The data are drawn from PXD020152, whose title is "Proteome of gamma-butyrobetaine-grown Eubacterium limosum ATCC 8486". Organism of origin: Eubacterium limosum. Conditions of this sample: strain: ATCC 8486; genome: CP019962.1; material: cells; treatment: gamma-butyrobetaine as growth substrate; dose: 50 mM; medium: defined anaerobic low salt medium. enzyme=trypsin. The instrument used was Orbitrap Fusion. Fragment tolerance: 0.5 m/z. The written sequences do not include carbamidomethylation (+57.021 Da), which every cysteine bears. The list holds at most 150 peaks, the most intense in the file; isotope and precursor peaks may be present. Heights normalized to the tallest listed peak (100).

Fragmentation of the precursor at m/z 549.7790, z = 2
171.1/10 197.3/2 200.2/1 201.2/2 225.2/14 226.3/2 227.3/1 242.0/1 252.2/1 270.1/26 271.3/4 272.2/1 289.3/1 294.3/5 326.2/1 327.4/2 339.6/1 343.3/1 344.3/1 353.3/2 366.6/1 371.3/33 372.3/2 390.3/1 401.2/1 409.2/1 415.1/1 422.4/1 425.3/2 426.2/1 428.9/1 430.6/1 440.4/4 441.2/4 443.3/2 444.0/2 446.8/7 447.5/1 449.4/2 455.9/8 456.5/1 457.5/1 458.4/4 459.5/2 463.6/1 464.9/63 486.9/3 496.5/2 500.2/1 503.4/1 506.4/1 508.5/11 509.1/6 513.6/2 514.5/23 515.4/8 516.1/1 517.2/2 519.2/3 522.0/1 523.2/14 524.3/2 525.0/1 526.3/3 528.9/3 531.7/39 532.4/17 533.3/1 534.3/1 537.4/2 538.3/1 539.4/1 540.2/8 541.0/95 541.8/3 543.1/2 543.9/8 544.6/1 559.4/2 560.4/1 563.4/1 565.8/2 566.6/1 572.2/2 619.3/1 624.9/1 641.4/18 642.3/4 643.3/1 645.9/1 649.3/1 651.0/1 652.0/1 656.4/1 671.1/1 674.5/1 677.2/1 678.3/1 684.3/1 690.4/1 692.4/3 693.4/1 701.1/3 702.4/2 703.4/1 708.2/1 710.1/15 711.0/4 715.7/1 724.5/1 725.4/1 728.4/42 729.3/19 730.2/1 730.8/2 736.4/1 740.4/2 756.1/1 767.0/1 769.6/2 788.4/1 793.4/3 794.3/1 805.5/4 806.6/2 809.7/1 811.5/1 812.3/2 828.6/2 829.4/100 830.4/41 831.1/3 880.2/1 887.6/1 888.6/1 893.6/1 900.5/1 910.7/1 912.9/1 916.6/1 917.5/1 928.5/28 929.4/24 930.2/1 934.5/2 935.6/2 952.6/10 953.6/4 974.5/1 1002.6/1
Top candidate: GLVTSTDMFK
Confidence: confident, 99%
Other candidates: none found
Modified residues: none | Molecular formula: C48H79N11O16S | Mass error: +0.7 ppm | Intensity explained: 63% | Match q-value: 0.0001 | Precursor neutral mass: 1097.543 Da | Stretches of unproven order: G1-L2
Fragment annotation: 294.3 [y2] | 425.3 [y3] | 540.2 [y4] | 641.4 [y5] | 728.4 [y6] | 829.4 [y7] | 928.5 [y8] | 464.9 [y8^2] | 171.1 [b2] | 270.1 [b3] | 371.3 [b4] | 458.4 [b5] | 559.4 [b6] | 805.5 [b8] | 952.6 [b9] | 523.2 [y4-NH3] | 455.9 [y8-H2O^2] | 353.3 [b4-H2O] | 440.4 [b5-H2O] | 541.0 [prec-H2O^2] | 372.3 [b4 isotope] | 524.3 [y4-NH3 isotope] | 560.4 [b6 isotope] | 642.3 [y5 isotope] | 729.3 [y6 isotope] | 806.6 [b8 isotope] | 830.4 [y7 isotope] | 953.6 [b9 isotope]